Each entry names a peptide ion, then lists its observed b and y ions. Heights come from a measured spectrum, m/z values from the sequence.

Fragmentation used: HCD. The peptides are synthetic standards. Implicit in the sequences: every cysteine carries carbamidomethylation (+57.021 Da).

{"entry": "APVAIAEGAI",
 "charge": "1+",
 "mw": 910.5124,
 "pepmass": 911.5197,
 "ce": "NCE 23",
 "mass": [268.17, 339.20, 389.20, 452.29, 460.24, 523.32, 573.32, 644.36, 652.37, 709.39, 780.43, 840.48],
 "i": [7, 20, 2, 59, 5, 45, 10, 8, 61, 39, 100, 2],
 "assignment": ["b3", "b4", "y4", "b5", "y5", "b6", "y6", "y7", "b7", "b8", "b9", "y9"]}

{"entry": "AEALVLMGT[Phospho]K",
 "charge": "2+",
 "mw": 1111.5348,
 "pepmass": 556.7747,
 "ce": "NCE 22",
 "mass": [147.11, 201.09, 272.12, 385.15, 385.21, 456.73, 484.28, 516.19, 597.36, 629.27, 728.34, 841.43, 912.46],
 "i": [9, 67, 56, 16, 33, 9, 29, 30, 9, 72, 69, 33, 100],
 "assignment": ["y1", "b2", "b3", "y3", "b4", "y8²⁺", "b5", "y4", "b6", "y5", "y6", "y7", "y8"]}

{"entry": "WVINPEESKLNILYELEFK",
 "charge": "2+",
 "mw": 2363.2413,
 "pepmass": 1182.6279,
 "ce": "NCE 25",
 "mass": [286.15, 294.18, 399.24, 513.28, 536.31, 828.41, 926.49, 941.50, 983.51, 1040.05, 1168.62, 1281.71, 1496.84, 1851.97],
 "i": [57, 29, 14, 29, 14, 29, 71, 29, 71, 100, 29, 29, 29, 57],
 "assignment": ["b2", "y2", "b3", "b4", "y4", "y6", "y15²⁺", "y7", "y16²⁺", "y17²⁺", "y9", "y10", "y12", "y15"]}

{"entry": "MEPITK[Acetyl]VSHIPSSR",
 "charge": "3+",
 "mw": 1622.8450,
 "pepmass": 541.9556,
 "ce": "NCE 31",
 "mass": [175.12, 223.62, 261.09, 348.69, 349.18, 392.21, 441.74, 446.24, 526.80, 559.32, 577.32, 633.86, 682.39, 696.38, 746.91, 783.41, 882.48, 1052.58, 1153.63],
 "i": [3, 3, 22, 2, 2, 2, 3, 73, 10, 12, 67, 23, 100, 8, 2, 27, 15, 6, 11],
 "assignment": ["y1", "y4²⁺", "b2", "y6²⁺", "y3", "y7²⁺", "y8²⁺", "y4", "y9²⁺", "y5", "y10²⁺", "y11²⁺", "y12²⁺", "y6", "y13²⁺", "y7", "y8", "y9", "y10"]}

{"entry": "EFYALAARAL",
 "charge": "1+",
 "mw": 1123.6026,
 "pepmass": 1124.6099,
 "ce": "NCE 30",
 "mass": [277.12, 440.18, 511.22, 624.30, 695.34, 922.48, 993.52, 995.57],
 "i": [37, 60, 71, 28, 51, 100, 34, 55],
 "assignment": ["b2", "b3", "b4", "b5", "b6", "b8", "b9", "y9"]}

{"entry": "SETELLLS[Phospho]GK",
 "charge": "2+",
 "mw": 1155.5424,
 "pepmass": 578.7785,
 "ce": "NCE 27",
 "mass": [147.11, 204.13, 217.08, 318.13, 371.13, 447.17, 470.74, 484.22, 560.26, 597.30, 673.34, 710.38, 839.43, 940.48, 1010.44],
 "i": [14, 7, 100, 22, 24, 15, 14, 16, 13, 35, 8, 47, 13, 81, 3],
 "assignment": ["y1", "y2", "b2", "b3", "y3", "b4", "y8²⁺", "y4", "b5", "y5", "b6", "y6", "y7", "y8", "b9"]}

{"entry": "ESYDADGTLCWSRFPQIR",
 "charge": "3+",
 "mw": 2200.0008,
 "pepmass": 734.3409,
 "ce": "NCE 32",
 "mass": [175.12, 217.08, 288.20, 380.15, 452.26, 495.17, 513.31, 545.30, 625.32, 660.38, 681.86, 732.38, 760.89, 818.41, 853.93, 911.44, 992.97, 1036.49],
 "i": [24, 11, 3, 1, 3, 2, 9, 6, 15, 6, 12, 11, 100, 62, 64, 48, 17, 4],
 "assignment": ["y1", "b2", "y2", "b3", "y7²⁺", "b4", "y4", "y8²⁺", "y9²⁺", "y5", "y10²⁺", "y11²⁺", "y12²⁺", "y13²⁺", "y14²⁺", "y15²⁺", "y16²⁺", "y17²⁺"]}

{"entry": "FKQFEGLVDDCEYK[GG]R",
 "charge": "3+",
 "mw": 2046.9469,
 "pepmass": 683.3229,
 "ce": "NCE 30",
 "mass": [175.12, 276.17, 290.66, 369.18, 404.23, 417.26, 425.73, 435.20, 475.26, 492.71, 532.77, 550.23, 551.30, 580.32, 590.29, 599.76, 656.30, 680.34, 684.81, 709.36, 737.36, 749.34, 822.87, 850.45, 869.39, 886.90, 949.51, 984.42, 1064.54, 1099.45, 1179.57, 1198.52, 1368.62],
 "i": [33, 33, 3, 3, 22, 29, 6, 22, 2, 16, 5, 18, 6, 71, 8, 13, 5, 12, 10, 61, 22, 6, 7, 60, 53, 4, 14, 42, 5, 100, 9, 26, 5],
 "assignment": ["y1", "b2", "y3²⁺", "b6²⁺", "b3", "y2", "b7²⁺", "y5²⁺", "b8²⁺", "y6²⁺", "b9²⁺", "y7²⁺", "b4", "y3", "b10²⁺", "y8²⁺", "y9²⁺", "b5", "y10²⁺", "y4", "b6", "y11²⁺", "y12²⁺", "b7", "y5", "y13²⁺", "b8", "y6", "b9", "y7", "b10", "y8", "y10"]}

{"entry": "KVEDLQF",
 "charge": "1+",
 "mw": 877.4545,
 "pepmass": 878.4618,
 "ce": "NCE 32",
 "mass": [294.14, 357.21, 472.24, 585.32, 713.38],
 "i": [18, 43, 100, 74, 49],
 "assignment": ["y2", "b3", "b4", "b5", "b6"]}